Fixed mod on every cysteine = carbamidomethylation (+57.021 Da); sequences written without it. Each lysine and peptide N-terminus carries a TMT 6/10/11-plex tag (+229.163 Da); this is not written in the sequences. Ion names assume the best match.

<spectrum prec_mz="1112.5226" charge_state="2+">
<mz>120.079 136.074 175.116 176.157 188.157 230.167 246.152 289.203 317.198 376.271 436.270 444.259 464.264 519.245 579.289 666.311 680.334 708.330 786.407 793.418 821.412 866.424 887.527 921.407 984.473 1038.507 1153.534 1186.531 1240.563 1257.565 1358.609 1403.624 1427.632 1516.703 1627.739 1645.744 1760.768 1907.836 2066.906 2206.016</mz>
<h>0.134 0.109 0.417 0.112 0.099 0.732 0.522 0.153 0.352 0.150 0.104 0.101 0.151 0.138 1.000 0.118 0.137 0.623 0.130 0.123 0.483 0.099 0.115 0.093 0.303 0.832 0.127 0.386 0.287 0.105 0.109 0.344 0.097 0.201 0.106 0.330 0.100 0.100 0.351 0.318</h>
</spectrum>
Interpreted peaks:
- b3, 579.289
- whole tag, 230.167
- b4, 708.330
- y2, 246.152
- y1, 175.116
- y16, 1645.744
- y15, 1516.703
- b2, 464.264
- a4, 680.334
- imm F, 120.079
- y16-H2O, 1627.739
- a2, 436.270
- y17, 1760.768
- b16, 1907.836
Ranking:
- FSDQ(deam)TGHLISGQSGM(ox)DAAR 0.65
- FSDQ(deam)TGH(ox)LISGQSGMDAAR 0.05
The doubt is over which residue is modified.

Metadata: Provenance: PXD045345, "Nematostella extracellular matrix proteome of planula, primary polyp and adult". Sample species: Nematostella vectensis. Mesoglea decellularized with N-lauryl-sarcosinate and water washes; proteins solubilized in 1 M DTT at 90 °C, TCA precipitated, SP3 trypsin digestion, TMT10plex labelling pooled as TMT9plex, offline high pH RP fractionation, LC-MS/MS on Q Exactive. The sample: material: decellularized mesoglea (extracellular matrix). Proteolysis was carried out with trypsin. Instrument for these spectra: Q Exactive.